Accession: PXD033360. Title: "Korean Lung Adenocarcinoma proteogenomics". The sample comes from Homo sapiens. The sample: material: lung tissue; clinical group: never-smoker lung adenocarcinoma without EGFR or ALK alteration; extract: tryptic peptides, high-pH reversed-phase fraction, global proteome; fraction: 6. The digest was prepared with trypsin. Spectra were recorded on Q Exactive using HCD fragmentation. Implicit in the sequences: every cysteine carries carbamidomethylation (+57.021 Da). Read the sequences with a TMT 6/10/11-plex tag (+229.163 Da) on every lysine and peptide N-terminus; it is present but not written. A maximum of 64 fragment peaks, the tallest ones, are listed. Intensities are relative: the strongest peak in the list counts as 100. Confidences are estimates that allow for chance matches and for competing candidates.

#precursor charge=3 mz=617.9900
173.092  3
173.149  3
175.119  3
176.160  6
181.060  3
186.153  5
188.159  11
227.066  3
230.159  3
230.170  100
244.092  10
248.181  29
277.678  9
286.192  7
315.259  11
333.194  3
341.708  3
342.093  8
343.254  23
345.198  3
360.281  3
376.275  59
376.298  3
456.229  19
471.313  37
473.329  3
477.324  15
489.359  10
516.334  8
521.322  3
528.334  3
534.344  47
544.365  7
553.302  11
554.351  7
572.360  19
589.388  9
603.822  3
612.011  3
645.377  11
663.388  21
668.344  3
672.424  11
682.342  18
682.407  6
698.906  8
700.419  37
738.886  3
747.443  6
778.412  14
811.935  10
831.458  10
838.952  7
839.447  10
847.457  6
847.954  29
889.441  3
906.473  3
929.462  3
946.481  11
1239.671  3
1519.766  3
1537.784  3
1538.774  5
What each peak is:
ion	m/z
y1	376.275
y2	477.324
y3	534.344
y4	663.388
y5	778.412
y6	906.473
b1	343.254
b2	471.313
b3	572.360
b4	700.419
b5	831.458
b6	946.481
y2-H2O++	230.159
y3-H2O	516.334
y4-H2O	645.377
y6-NH3	889.441
b3-H2O	554.351
b4-H2O	682.407
b6-NH3	929.462
a1	315.259
a3	544.365
a4	672.424
internal DQ	244.092
tag ion	230.170
Top hit: LQTQMDQDEGTK
Reliability: 99%
Modifications: only the fixed ones
Calculated mass: 1850.9450 Da
Mass error: +1.7 ppm
Matched intensity: 63%
From protein: Conserved oligomeric Golgi complex subunit 3 (COG3, Q96JB2)
Location: 115-126
Taxon: Homo sapiens
Measured neutral mass: 1850.948 Da
Order not fixed by the main ion series: none